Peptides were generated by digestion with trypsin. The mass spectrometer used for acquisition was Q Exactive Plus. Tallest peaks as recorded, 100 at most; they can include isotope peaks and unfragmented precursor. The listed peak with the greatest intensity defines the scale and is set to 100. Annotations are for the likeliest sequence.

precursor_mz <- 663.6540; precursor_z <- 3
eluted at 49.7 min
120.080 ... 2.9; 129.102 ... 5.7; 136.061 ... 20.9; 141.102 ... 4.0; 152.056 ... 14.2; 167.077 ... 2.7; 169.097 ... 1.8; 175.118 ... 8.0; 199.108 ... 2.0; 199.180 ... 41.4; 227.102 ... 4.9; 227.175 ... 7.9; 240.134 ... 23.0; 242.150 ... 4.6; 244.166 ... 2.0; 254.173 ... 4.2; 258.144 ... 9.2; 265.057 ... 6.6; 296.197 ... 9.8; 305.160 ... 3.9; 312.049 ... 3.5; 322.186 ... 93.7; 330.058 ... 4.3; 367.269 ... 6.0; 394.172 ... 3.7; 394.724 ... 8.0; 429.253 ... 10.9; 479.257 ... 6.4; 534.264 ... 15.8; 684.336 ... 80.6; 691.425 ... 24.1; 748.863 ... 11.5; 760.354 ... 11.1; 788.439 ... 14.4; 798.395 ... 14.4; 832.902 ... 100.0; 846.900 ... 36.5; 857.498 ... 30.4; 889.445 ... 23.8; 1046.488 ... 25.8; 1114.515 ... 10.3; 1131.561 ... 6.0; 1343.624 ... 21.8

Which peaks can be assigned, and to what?
175.118 -> y1+ +R; 322.186 -> y2+ +F; 534.264 -> y4+ +PD; 760.354 -> y6+ +PE; 1114.515 -> y9+ +PEQ; 684.336 -> y11++ +PR; 748.863 -> y12++ +E; 798.395 -> y13++ +V; 227.175 -> b2+ +LI; 394.172 -> b3+ +S[+79.9663]; 305.160 -> y2-NH3+; 832.902 -> y14-H3PO4++; 889.445 -> y15-H3PO4++; 296.197 -> b3-H3PO4+; 199.180 -> a2+; 199.108 -> int(EP-CO); 227.102 -> int(EP); 120.080 -> imm(F)

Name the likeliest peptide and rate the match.
LIS[+79.9663]VEPRPEQPEPDFR
Est. probability: 0.99
Next best: -